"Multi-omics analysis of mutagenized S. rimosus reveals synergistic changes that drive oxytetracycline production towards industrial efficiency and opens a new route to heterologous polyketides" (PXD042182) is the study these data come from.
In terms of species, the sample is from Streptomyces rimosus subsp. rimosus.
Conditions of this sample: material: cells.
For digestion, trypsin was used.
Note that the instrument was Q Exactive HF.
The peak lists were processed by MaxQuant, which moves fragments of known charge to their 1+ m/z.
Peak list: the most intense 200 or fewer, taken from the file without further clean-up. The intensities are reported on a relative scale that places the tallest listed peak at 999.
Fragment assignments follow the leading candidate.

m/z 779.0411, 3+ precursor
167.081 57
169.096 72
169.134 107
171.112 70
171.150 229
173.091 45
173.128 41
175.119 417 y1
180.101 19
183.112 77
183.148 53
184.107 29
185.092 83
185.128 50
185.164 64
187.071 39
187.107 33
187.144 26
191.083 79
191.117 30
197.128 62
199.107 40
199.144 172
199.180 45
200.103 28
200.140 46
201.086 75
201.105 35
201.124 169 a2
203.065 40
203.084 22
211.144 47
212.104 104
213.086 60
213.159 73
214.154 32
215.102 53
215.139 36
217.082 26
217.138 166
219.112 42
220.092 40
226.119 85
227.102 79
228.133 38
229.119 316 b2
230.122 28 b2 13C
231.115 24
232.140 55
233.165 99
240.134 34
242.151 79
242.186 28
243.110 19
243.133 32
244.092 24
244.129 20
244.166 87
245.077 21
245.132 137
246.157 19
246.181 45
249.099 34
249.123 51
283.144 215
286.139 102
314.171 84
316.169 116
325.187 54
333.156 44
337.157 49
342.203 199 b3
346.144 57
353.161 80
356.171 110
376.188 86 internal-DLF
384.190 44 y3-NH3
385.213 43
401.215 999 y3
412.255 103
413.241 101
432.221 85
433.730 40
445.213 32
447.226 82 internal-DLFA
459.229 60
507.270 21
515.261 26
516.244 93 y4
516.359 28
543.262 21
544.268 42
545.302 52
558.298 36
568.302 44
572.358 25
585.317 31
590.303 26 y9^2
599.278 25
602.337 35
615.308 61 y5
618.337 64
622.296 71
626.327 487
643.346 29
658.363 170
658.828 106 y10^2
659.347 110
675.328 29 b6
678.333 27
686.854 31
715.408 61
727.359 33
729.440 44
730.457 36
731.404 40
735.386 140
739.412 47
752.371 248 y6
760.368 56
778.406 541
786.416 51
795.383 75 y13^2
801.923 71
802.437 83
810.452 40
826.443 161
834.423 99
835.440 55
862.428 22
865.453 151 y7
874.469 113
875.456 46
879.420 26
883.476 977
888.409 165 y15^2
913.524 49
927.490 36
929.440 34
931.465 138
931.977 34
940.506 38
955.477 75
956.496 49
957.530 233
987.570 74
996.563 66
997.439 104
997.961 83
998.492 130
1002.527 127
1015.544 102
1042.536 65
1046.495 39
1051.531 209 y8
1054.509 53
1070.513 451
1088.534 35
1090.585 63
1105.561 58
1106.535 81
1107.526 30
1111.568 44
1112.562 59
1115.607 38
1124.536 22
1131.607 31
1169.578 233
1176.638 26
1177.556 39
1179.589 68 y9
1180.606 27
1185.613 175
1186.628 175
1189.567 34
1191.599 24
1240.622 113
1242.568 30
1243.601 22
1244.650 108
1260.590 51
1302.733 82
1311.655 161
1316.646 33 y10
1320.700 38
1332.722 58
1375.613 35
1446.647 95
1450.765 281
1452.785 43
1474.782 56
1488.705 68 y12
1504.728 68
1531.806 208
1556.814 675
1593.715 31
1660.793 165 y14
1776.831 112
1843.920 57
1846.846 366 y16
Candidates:
- IDLFADATGDHQWIHVDPER 0.99
Modifications: none; Elemental formula: C104H151N29O33; Precursor error: -0.6 ppm; Organism: Streptomyces rimosus; Measured neutral mass: 2334.101 Da